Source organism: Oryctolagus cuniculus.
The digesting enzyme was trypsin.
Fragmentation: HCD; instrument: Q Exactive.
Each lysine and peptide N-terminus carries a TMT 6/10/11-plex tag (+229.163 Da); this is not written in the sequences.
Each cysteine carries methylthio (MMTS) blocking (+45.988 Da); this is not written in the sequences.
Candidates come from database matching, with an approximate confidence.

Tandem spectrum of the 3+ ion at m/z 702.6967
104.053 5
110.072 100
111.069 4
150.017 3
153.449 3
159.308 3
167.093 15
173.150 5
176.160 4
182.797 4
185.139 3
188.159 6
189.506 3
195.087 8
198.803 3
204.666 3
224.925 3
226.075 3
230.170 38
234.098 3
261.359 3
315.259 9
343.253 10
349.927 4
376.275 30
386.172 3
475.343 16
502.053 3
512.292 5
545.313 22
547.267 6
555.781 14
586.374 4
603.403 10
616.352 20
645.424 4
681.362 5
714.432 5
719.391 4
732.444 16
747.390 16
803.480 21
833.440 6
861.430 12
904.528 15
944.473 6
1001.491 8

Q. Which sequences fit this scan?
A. ISDAMNM[+15.9949]GHTAEQVK
Confidence in the match: almost certain, 99%

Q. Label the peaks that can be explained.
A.
* 376.28 = y1
* 475.34 = y2
* 603.40 = y3
* 732.44 = y4
* 803.48 = y5
* 904.53 = y6
* 343.25 = b1
* 545.31 = b3
* 616.35 = b4
* 747.39 = b5
* 861.43 = b6
* 586.37 = y3-NH3
* 714.43 = y4-H2O
* 512.29 = y7-H2O²⁺
* 944.47 = b7-CH4SO
* 1001.49 = b8-CH4SO
* 315.26 = a1
* 719.39 = a5
* 833.44 = a6
* 681.36 = p-CH4SO³⁺
* 167.09 = int(GH-CO)
* 195.09 = int(GH)
* 104.05 = M immonium
* 110.07 = H immonium
* 230.17 = tag ion

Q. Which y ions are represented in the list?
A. y1, y2, y3, y4, y5 and y6.

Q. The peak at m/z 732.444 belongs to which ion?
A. mz=732.444; ion=y4; description=the last 4 residues (EQVK), charge 1+

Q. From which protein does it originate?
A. Ubiquinone biosynthesis protein (G1THF1), residues 148 to 162.